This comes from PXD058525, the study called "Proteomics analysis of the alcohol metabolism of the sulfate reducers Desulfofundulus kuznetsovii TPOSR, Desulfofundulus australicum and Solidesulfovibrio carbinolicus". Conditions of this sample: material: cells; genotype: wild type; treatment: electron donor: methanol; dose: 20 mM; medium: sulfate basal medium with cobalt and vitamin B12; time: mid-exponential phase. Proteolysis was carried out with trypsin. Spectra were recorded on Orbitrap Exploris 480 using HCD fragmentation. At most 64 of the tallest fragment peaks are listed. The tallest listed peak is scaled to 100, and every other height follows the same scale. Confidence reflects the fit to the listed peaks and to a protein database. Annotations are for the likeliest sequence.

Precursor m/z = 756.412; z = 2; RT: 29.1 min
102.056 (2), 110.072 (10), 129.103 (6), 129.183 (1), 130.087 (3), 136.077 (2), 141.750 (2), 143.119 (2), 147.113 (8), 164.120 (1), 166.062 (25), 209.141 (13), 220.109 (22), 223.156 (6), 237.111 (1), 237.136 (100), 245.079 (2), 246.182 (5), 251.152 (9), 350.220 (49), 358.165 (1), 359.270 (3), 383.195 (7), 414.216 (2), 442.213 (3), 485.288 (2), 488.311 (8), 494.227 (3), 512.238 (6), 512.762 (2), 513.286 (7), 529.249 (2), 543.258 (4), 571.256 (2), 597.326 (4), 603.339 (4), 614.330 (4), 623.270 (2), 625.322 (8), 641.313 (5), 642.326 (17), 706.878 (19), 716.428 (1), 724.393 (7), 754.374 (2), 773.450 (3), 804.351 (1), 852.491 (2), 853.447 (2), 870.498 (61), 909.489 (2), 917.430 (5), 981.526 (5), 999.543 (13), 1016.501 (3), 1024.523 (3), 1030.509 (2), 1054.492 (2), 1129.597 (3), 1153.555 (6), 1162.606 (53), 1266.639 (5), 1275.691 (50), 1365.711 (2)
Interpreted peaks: 147.113 y1 +K | 246.182 y2 +V | 359.270 y3 +L | 488.311 y4 +E | 603.339 y5 +D | 716.428 y6 +L | 773.450 y7 +G | 870.498 y8 +P | 999.543 y9 +E | 1162.606 y10 +Y | 1275.691 y11 +I | 706.878 y12 2+ +H | 237.136 b2 +VH | 350.220 b3 +I | 513.286 b4 +Y | 642.326 b5 +E | 909.489 b8 +PGL | 1024.523 b9 +D | 512.762 b9 2+ | 1153.555 b10 +E | 1266.639 b11 +L | 1365.711 b12 +V | 129.103 y1-H2O | 130.087 y1-NH3 | 852.491 y8-H2O | 981.526 y9-H2O | 209.141 a2 | 485.288 a4 | 614.330 a5 | 223.156 internal-HI-CO | 245.079 internal-DE | 251.152 internal-HI | 358.165 internal-LDE | 383.195 internal-PGLD | 414.216 internal-HIY | 512.238 internal-PGLDE | 543.258 internal-HIYE | 625.322 internal-PGLDEL | 102.056 imm(E) | 110.072 imm(H) | 136.077 imm(Y)
Match: VHIYEPGLDELVK 99%
PTMs: none; Elemental formula: C70H110N16O21; Calculated monoisotopic mass: 1510.8031 Da; Explained intensity: 84%; Stretches of unproven order: none